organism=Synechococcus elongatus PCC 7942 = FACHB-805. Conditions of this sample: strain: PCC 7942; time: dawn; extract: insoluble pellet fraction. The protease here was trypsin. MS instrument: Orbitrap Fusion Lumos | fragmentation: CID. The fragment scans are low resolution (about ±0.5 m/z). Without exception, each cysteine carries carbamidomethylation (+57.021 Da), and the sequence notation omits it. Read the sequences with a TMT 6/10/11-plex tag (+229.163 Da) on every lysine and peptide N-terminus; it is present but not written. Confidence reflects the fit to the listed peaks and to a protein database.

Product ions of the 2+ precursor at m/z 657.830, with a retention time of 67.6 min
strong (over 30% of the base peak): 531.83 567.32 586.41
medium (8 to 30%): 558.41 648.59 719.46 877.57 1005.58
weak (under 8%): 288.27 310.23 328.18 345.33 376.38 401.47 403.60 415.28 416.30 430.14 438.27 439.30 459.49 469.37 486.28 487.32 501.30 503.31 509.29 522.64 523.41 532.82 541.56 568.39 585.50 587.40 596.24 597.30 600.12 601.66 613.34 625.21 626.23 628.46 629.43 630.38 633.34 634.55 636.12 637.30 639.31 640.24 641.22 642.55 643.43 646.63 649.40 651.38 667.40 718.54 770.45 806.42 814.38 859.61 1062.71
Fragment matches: 438.27 y4; 509.29 y5; 596.24 y6; 501.30 b3; 719.46 b5; 806.42 b6; 877.57 b7; 1005.58 b8; 439.30 y4 13C; 597.30 y6 13C
What it could be: {"EAAFASAQGAY": 0.99}
Modifications: only the fixed ones
Share of listed intensity explained: 15%
Bonds covered: 5 of 10
Precursor neutral mass: 1313.645 Da
Cleavage: one end was not made by the enzyme
Order not fixed by the main ion series: E1-A3, F4-A5, G9-Y11